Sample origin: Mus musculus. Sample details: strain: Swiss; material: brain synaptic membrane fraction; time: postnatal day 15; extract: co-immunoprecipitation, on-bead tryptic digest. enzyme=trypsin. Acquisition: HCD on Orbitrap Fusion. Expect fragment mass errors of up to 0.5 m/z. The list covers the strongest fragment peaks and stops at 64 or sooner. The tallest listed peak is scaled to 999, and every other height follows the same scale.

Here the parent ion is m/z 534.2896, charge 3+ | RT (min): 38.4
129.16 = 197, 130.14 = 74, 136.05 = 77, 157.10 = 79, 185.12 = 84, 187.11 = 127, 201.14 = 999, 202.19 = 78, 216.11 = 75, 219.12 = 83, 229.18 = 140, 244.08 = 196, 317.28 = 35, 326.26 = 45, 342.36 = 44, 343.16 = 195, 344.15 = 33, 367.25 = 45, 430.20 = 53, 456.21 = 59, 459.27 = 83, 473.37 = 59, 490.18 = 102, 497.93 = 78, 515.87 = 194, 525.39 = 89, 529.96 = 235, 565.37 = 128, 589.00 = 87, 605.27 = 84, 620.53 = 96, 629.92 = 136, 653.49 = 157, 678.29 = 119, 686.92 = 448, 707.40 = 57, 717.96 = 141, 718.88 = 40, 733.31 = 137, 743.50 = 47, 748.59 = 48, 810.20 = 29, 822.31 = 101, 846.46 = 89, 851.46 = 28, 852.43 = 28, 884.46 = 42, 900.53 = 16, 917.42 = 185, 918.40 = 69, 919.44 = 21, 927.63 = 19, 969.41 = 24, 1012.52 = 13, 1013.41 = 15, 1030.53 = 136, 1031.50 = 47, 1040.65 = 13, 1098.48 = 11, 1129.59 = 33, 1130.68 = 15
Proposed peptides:
1. DLNEVIAIKDSQQK (99%)
Monoisotopic mass: 1599.8468 Da
Intensity explained: 59%
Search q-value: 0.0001
From protein: Golgb1 protein (Golgb1, B2RWW2)
Location: 2527-2540
Measured neutral mass: 1599.847 Da
Peak labels: 490.18 is y4 | 605.27 is y5 | 733.31 is y6 | 367.25 is y6^2+ | 846.46 is y7 | 917.42 is y8 | 459.27 is y8^2+ | 1030.53 is y9 | 515.87 is y9^2+ | 1129.59 is y10 | 565.37 is y10^2+ | 629.92 is y11^2+ | 686.92 is y12^2+ | 743.50 is y13^2+ | 229.18 is b2 | 343.16 is b3 | 851.46 is b8-NH3 | 201.14 is a2 | 129.16 is y1-H2O or y2-H2O^2+ | 678.29 is y12-NH3^2+ or y12-H2O^2+ | 918.40 is y8 iso1 | 1031.50 is y9 iso1 | 1130.68 is y10 iso1